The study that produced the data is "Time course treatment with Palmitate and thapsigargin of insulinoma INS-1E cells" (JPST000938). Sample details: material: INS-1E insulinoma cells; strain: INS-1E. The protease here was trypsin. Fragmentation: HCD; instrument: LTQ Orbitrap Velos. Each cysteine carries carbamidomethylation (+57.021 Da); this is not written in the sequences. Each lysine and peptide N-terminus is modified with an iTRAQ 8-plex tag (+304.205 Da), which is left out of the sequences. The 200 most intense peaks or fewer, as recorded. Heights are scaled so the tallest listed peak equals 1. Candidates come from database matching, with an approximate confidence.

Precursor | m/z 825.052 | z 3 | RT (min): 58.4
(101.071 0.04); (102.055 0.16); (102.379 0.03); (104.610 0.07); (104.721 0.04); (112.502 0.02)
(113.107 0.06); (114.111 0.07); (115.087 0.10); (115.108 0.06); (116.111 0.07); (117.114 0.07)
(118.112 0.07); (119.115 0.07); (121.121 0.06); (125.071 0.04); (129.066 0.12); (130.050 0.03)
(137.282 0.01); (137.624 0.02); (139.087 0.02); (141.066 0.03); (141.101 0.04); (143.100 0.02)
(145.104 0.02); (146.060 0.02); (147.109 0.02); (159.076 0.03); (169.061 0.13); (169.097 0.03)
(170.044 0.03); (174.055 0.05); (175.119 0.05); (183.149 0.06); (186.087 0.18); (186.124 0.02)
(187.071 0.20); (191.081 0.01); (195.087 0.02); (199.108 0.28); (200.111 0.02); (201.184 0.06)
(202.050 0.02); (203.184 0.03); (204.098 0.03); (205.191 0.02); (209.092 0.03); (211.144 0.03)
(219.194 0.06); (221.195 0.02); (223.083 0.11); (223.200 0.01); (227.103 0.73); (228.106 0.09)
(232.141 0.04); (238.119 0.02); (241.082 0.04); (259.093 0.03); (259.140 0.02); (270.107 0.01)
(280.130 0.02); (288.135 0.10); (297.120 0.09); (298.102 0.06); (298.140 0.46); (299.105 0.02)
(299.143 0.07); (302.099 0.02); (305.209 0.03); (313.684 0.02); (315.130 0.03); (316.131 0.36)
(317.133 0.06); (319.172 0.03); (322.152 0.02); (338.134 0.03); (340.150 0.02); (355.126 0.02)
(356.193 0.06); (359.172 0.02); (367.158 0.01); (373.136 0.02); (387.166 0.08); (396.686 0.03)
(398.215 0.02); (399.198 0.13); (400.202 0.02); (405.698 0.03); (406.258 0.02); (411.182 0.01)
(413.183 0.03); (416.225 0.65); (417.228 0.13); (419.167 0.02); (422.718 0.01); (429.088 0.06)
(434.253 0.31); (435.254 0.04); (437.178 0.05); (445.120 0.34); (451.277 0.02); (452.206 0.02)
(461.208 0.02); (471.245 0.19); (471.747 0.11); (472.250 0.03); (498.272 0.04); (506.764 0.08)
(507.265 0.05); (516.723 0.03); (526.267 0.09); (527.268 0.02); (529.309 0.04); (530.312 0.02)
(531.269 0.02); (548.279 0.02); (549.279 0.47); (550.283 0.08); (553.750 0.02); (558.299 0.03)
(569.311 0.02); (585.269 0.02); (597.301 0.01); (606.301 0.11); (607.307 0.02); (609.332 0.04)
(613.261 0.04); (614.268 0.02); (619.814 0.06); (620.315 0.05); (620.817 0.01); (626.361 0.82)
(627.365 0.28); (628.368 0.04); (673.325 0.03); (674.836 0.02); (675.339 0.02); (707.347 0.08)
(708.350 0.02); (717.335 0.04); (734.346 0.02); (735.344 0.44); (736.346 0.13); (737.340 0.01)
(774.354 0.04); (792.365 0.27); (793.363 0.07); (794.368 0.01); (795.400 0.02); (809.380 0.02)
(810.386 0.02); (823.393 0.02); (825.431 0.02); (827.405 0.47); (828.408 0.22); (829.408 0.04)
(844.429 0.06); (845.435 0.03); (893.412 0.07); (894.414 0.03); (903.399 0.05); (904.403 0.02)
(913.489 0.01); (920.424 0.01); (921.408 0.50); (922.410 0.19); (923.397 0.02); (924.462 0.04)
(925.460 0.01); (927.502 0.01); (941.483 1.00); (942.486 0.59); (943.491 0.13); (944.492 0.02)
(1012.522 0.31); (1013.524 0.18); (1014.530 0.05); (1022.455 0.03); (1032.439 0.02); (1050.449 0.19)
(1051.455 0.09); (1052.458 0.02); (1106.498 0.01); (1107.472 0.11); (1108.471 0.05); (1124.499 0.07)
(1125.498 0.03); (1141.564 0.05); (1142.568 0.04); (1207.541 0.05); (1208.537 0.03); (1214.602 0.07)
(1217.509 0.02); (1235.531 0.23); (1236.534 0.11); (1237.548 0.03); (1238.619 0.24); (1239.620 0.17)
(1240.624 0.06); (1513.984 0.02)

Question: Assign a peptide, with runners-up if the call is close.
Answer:
1. EDGEGEEGQPEAPW[+31.9898]PLPSGR	0.90

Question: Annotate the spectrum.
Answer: immonium Q at 101.071, immonium E at 102.055, tag reporter at 113.107, tag reporter at 114.111, tag reporter at 115.108, tag reporter at 116.111, tag reporter at 117.114, tag reporter at 118.112, tag reporter at 119.115, tag reporter at 121.121, int(AP-CO) at 141.101, int(GE-CO) at 159.076, int(GE-H2O) at 169.061, int(AP) at 169.097, y1+ at 175.119, int(PL-CO) at 183.149, int(GQ) at 186.087, int(GE) at 187.071, int(PE-CO) at 199.108, int(PE-CO) M+1 at 200.111, int(PE-H2O) at 209.092, int(PL) at 211.144, int(PE) at 227.103, int(PE) M+1 at 228.106, y2+ at 232.141, int(EE-H2O) at 241.082, int(EE) at 259.093, int(PEA-H2O) at 280.130, int(PW[+31.9898]-CO) at 288.135, int(EGQ-H2O) at 297.120, int(PEA) at 298.140, int(PEA) M+1 at 299.143, int(DGE) at 302.099, cleaved tag at 305.209, y6++ at 313.684, int(EGQ) at 315.130, int(PW[+31.9898]) at 316.131, int(PW[+31.9898]) M+1 at 317.133, y3+ at 319.172, int(GEGE) at 373.136, int(APW[+31.9898]) at 387.166, y4-H2O+ at 398.215, y4-NH3+ at 399.198, y4-NH3+ M+1 at 400.202, a1+ at 406.258, int(PW[+31.9898]P) at 413.183, y4+ at 416.225, y4+ M+1 at 417.228, y7++ at 422.718, b1+ at 434.253, b1+ M+1 at 435.254, y8++ at 471.245, y8++ M+1 at 471.747, y8++ M+2 at 472.250, y9++ at 506.764, y9++ M+1 at 507.265, int(PW[+31.9898]PL) at 526.267, int(PW[+31.9898]PL) M+1 at 527.268, y5+ at 529.309, y5+ M+1 at 530.312, b2-H2O+ at 531.269, b2+ at 549.279, b2+ M+1 at 550.283, b3+ at 606.301, b3+ M+1 at 607.307, y6-NH3+ at 609.332, int(PEAPW[+31.9898]) at 613.261, int(PEAPW[+31.9898]) M+1 at 614.268, y11++ at 619.814, y11++ M+1 at 620.315, y11++ M+2 at 620.817, y6+ at 626.361, y6+ M+1 at 627.365, y6+ M+2 at 628.368, y12-H2O++ at 674.836, y12-H2O++ M+1 at 675.339, a4+ at 707.347, a4+ M+1 at 708.350, b4-H2O+ at 717.335, b4+ at 735.344, b4+ M+1 at 736.346, b4+ M+2 at 737.340, b5-H2O+ at 774.354, b5+ at 792.365, b5+ M+1 at 793.363, b5+ M+2 at 794.368, y7-NH3+ at 827.405, y7-NH3+ M+1 at 828.408, y7-NH3+ M+2 at 829.408, y7+ at 844.429, y7+ M+1 at 845.435, a6+ at 893.412, a6+ M+1 at 894.414, b6-H2O+ at 903.399, b6-H2O+ M+1 at 904.403, b6+ at 921.408, b6+ M+1 at 922.410, y8-NH3+ at 924.462, y8-NH3+ M+1 at 925.460, y8+ at 941.483, y8+ M+1 at 942.486, y8+ M+2 at 943.491, y8+ M+3 at 944.492, y9+ at 1012.522, y9+ M+1 at 1013.524, y9+ M+2 at 1014.530, a7+ at 1022.455, b7-H2O+ at 1032.439, b7+ at 1050.449, b7+ M+1 at 1051.455, b7+ M+2 at 1052.458, b8+ at 1107.472, b8+ M+1 at 1108.471, y10+ at 1141.564, y10+ M+1 at 1142.568, a9+ at 1207.541, a9+ M+1 at 1208.537, b9+ at 1235.531, b9+ M+1 at 1236.534, b9+ M+2 at 1237.548, y11+ at 1238.619, y11+ M+1 at 1239.620, y11+ M+2 at 1240.624

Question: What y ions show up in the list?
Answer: y1, y2, y3, y4, y5, y6, y7, y8, y9, y10 and y11.

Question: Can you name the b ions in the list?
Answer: b1, b2, b3, b4, b5, b6, b7, b8 and b9.

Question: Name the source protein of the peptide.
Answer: Scribble planar cell polarity protein (Scrib, A0ABK0LKA1, Rattus norvegicus), residues 579 to 598; the same sequence is also encoded elsewhere (other genes: 1).